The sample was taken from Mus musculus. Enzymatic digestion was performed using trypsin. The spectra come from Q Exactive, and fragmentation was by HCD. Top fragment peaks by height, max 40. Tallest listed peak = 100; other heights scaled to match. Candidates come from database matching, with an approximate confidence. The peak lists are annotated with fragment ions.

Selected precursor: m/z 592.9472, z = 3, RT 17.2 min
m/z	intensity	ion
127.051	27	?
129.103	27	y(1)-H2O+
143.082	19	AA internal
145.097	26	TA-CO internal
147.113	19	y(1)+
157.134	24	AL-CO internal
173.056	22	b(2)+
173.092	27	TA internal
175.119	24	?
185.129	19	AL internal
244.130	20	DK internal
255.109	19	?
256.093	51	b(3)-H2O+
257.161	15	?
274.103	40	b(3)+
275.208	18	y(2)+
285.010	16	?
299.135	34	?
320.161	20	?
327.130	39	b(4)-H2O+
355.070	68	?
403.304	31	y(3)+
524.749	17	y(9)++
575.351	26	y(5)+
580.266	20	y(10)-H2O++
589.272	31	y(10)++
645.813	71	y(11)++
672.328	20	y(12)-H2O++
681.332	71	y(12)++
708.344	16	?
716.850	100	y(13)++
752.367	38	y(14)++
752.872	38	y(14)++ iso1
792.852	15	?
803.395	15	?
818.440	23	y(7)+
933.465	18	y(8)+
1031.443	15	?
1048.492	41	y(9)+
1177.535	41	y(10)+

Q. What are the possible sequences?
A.
1. GDTAAALEDDNEGDKKK, probability 99%

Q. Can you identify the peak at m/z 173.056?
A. The peak at m/z 173.056 is the ion b(2)+, which here means the first 2 residues (GD), charge 1+.

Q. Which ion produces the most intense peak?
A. The ion observed at m/z 716.850 is y(13)++. It represents the last 13 residues (AALEDDNEGDKKK), charge 2+.